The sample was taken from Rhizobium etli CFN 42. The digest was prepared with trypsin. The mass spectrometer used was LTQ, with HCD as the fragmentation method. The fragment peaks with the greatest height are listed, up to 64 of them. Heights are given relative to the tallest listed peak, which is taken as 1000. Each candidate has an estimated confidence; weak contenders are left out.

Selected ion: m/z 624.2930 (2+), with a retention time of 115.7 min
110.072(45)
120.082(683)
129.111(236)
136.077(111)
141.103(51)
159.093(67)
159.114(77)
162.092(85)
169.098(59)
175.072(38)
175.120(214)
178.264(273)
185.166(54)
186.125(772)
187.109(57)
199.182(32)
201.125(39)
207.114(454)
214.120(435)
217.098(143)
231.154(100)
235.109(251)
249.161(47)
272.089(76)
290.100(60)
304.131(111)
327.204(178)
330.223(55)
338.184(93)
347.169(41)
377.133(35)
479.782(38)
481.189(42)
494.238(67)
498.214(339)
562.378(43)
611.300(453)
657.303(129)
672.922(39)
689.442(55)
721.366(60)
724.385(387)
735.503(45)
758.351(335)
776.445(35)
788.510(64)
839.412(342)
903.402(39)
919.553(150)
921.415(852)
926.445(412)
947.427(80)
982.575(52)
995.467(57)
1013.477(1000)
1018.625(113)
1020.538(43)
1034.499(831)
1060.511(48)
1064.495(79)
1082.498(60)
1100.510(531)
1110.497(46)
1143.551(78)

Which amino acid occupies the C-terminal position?
R, arginine.

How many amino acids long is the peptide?
A total of 10 residues.

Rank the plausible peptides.
FSSSDLLC[Carbamidomethyl]YR
Confidence in the match: firm
Close rivals: none close

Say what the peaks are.
mz,ion
120.082,imm. F
136.077,imm. Y
175.072,internal SS
175.120,y1
207.114,a2
217.098,b2-18
235.109,b2
272.089,internal SSD-18
290.100,internal SSD
304.131,b3-18
338.184,y2
377.133,internal SSSD
481.189,y3-17
498.214,y3
611.300,y4
724.385,y5
839.412,y6
926.445,y7
995.467,y8-18
1013.477,y8
1082.498,y9-18
1100.510,y9
Likely interfering peptide: NVIYTYFGDR, charge 2, m/z 624.31; its peaks: b2 214.120, b3 327.204, y3 347.169, y4 494.238, y5 657.303, y6 758.351, y7 921.415, y8 1034.499